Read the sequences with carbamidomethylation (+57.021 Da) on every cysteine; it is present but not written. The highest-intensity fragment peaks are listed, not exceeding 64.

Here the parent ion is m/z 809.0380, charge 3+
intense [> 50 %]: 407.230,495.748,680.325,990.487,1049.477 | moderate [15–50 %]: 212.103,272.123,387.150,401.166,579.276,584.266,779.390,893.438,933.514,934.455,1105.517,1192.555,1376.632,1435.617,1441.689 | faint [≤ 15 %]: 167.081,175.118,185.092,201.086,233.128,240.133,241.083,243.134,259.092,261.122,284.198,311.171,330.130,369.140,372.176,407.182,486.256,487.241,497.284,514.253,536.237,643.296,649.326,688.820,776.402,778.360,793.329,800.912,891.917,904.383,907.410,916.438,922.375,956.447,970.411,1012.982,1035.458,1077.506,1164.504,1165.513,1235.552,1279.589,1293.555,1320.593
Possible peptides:
#1 AAEELEKYDPSSDPNVTGDPYK, 0.99
Mods: none | Formula: C105H157N25O41 | Share of listed intensity explained: 81% | Observed mass: 2424.092 Da
Matched peaks: [(167.08, "internal-PS-18"), (185.09, "internal-PS"), (201.09, "internal-AE"), (212.10, "internal-PN"), (233.13, "internal-PY-28"), (241.08, "internal-EE-18"), (243.13, "internal-EL"), (259.09, "internal-EE"), (261.12, "internal-PY"), (272.12, "b_3"), (311.17, "internal-PNV"), (330.13, "internal-AEE"), (372.18, "internal-EEL"), (387.15, "internal-DPSS"), (401.17, "b_4"), (407.23, "y_3"), (486.26, "a_5"), (487.24, "y_9-17^2"), (495.75, "y_9^2"), (514.25, "b_5"), (536.24, "internal-EKYD"), (579.28, "y_5"), (584.27, "internal-PNVTGD"), (643.30, "b_6"), (680.33, "y_6"), (688.82, "y_13^2"), (779.39, "y_7"), (891.92, "y_16^2"), (893.44, "y_8"), (916.44, "b_8-18"), (934.46, "b_8"), (956.45, "y_17^2"), (990.49, "y_9"), (1012.98, "y_18^2"), (1049.48, "b_9"), (1077.51, "y_19^2"), (1105.52, "y_10"), (1192.56, "y_11"), (1279.59, "y_12"), (1320.59, "b_12"), (1376.63, "y_13"), (1435.62, "b_13")]

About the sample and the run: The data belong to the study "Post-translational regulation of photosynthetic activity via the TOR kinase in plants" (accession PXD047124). The biological source of the sample is Nicotiana benthamiana. Recorded for this sample: material: leaf; treatment: AZD-8055 (TOR inhibitor); dose: 10 µM. The sample was digested using trypsin. MS2 spectra: HCD, acquired on Q Exactive.